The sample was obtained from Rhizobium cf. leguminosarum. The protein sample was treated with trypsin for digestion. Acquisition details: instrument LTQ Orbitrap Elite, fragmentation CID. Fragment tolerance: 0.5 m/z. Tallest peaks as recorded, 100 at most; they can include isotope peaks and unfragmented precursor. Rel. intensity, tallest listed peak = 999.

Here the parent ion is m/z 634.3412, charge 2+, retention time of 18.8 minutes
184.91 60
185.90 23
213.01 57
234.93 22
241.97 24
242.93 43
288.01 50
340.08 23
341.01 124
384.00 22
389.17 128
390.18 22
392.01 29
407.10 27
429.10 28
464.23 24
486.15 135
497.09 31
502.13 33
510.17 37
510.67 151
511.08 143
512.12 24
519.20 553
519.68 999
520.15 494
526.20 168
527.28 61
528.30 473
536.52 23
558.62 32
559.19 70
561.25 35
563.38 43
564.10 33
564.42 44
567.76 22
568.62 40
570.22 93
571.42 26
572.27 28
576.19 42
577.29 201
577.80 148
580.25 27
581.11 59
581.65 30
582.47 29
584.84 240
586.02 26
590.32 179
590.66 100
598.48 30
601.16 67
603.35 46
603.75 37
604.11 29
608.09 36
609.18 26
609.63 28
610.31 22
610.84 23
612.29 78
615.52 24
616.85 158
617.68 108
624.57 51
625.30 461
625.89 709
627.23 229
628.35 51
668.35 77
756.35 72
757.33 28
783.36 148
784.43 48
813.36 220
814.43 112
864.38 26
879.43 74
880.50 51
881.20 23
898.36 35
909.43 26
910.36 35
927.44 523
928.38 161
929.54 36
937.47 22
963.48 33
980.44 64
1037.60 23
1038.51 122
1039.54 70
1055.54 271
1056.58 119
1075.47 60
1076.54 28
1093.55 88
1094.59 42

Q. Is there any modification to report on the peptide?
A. Negative.

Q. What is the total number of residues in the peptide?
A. It has 11 residues.

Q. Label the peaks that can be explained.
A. 213.01 = b2; 341.01 = b3; 389.17 = y3; 390.18 = y3 iso1; 519.20 = y9-H2O++; 526.20 = y4; 527.28 = y4 iso1; 528.30 = y9++; 584.84 = y10++; 625.30 = precursor-H2O++; 627.23 = y5; 628.35 = y5 iso1; 756.35 = y6; 757.33 = y6 iso1; 813.36 = y7; 814.43 = y7 iso1; 879.43 = b8; 880.50 = b8 iso1; 909.43 = y8-H2O; 910.36 = y8-NH3; 927.44 = y8; 928.38 = y8 iso1; 963.48 = b9-NH3; 980.44 = b9; 1038.51 = y9-NH3; 1039.54 = y9-NH3 iso1; 1055.54 = y9; 1056.58 = y9 iso1; 1075.47 = b10-H2O; 1093.55 = b10; 1094.59 = b10 iso1

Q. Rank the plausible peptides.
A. VIQNGETHTIR
Chance of being right: 99%

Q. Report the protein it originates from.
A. LPS-assembly protein LptD (A4A59_006465, A0ACD5F8E5, Rhizobium leguminosarum), residues 186 to 196 (shared; other genes: 2).

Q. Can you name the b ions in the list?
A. b2, b3, b8, b9 and b10.

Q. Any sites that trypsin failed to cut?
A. Zero.

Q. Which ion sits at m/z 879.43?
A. Ion b8 is the peak at m/z 879.43: the first 8 residues (VIQNGETH), charge 1+.